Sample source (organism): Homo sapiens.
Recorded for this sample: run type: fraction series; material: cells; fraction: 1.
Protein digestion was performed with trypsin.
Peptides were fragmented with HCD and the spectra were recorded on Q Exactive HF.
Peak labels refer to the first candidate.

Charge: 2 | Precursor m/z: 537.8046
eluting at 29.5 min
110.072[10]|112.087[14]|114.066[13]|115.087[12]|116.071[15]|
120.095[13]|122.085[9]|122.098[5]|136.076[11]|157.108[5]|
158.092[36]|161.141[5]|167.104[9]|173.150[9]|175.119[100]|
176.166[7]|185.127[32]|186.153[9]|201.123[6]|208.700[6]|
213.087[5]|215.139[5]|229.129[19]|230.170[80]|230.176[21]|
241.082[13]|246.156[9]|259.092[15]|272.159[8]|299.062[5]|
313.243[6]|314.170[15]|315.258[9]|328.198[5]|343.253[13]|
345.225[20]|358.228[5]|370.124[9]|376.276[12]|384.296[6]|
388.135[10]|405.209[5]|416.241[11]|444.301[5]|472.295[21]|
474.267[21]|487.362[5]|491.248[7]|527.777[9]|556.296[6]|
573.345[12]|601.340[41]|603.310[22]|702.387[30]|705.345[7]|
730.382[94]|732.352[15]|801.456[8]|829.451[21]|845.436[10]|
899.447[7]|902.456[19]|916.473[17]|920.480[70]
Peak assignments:
y1+: 175.119
y2+: 246.156
y3+: 345.225
y4+: 474.267
y5+: 603.310
y6+: 732.352
b1+: 343.253
b2+: 472.295
b3+: 601.340
b4+: 730.382
b5+: 829.451
y1-H2O+: 157.108
y1-NH3+: 158.092
y2-NH3+: 229.129
y3-NH3+: 328.198
a1+: 315.258
a2+: 444.301
a3+: 573.345
a4+: 702.387
a5+: 801.456
EE-H2O internal: 241.082
EE internal: 259.092
EEE-H2O internal: 370.124
EEE internal: 388.135
imm R-NH3: 112.087
cleaved tag: 230.170
Assignment: (+229.16)-LEEEVAR [99%]
Molecular formula: C43[13C]4H80N11[15N]O16 | Explained intensity: 60% | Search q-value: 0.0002 | Protein match: Inositol 1,4,5-trisphosphate receptor-interacting protein (ITPRIP, Q8IWB1) | Taxon: Homo sapiens | Residues the ladder does not order: none